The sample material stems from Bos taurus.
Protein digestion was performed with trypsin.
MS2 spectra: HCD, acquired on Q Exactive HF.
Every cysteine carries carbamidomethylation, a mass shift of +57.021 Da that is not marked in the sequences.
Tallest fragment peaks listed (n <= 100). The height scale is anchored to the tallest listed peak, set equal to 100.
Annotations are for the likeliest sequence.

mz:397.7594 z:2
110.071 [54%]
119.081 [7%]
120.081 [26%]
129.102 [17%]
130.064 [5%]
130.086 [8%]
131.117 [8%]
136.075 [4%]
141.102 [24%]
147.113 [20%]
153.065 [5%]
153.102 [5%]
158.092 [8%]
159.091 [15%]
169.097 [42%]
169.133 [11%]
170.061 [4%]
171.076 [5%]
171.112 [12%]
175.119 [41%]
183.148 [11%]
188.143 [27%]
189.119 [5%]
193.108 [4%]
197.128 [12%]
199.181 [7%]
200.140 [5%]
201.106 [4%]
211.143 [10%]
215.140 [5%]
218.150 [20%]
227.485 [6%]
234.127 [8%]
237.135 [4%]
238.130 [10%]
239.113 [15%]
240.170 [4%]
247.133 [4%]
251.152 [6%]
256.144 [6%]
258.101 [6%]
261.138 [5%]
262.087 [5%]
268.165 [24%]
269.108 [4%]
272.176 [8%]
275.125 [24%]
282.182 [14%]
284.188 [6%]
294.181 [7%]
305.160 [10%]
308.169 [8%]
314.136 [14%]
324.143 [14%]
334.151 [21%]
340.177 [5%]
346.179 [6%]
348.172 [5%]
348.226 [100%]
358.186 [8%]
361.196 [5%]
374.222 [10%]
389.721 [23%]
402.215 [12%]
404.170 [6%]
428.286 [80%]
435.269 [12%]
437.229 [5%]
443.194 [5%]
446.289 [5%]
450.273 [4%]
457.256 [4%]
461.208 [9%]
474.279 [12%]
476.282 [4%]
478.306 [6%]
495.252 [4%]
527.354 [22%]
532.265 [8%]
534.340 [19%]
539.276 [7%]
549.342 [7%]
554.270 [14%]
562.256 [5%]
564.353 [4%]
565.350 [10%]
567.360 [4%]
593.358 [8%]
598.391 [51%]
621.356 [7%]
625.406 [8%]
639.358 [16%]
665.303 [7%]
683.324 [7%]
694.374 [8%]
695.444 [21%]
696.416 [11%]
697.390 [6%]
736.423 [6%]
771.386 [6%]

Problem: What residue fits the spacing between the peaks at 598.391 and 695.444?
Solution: The gap amounts to 97.053; the matching residue is proline (P) at residue mass 97.053.

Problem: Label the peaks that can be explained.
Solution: 147.113 y1 +K, 218.150 y2 +A, 428.286 y4 +PL, 527.354 y5 +V, 598.391 y6 +A, 695.444 y7 +P, 348.226 y7(2+), 197.128 b2 +VP, 268.165 b3 +A, 129.102 y1-H2O, 130.086 y1-NH3, 200.140 y2-H2O, 169.133 a2, 240.170 a3, 282.182 internal PLA, 549.342 internal PAVPLA

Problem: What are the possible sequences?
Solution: VPAVPLAK - 99%

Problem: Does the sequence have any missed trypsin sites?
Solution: Missed sites: 0.

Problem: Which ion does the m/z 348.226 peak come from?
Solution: It is y7(2+) at m/z 348.226: the last 7 residues (PAVPLAK), charge 2+.